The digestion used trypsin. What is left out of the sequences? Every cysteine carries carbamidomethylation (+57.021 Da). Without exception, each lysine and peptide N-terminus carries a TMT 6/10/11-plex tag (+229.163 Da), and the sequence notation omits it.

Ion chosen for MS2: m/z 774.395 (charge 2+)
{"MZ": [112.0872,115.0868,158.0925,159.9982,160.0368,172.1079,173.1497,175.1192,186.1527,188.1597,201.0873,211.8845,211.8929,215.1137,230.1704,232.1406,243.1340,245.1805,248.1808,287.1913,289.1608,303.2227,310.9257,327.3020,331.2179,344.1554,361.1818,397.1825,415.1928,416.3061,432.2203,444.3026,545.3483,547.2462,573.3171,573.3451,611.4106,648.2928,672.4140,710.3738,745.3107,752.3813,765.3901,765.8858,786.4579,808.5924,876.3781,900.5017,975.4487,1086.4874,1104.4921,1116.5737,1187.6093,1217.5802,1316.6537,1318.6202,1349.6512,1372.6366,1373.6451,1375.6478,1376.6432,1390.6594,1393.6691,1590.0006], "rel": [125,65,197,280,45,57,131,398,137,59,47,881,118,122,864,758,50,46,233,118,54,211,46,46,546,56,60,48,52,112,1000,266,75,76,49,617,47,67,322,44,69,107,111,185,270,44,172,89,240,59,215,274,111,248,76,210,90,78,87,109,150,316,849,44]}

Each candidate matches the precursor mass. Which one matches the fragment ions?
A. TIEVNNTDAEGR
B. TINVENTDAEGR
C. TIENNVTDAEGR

Answer: A, TIEVNNTDAEGR.

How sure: 0.99
Fragment annotation: y4 at 432.2203, cleaved tag at 230.1704, y2 at 232.1406, b3 at 573.3451, b1 at 331.2179, y1 at 175.1192, b4 at 672.4140, b8 at 1116.5737, b5 at 786.4579, b2 at 444.3026, y11 at 1217.5802, y9 at 975.4487, y10 at 1104.4921, a1 at 303.2227, y1-NH3 at 158.0925, prec-NH3++ at 765.8858, y8 at 876.3781, immonium R-NH3 at 112.0872, y2-NH3 at 215.1137, a2 at 416.3061, b9 at 1187.6093, prec-H2O++ at 765.3901, b6 at 900.5017, y5 at 547.2462, b10 at 1316.6537, a3 at 545.3483, y7-NH3 at 745.3107, y6 at 648.2928, y3 at 361.1818, y10-H2O at 1086.4874, y3-NH3 at 344.1554, y4-NH3 at 415.1928, int IE at 243.1340, int AE at 201.0873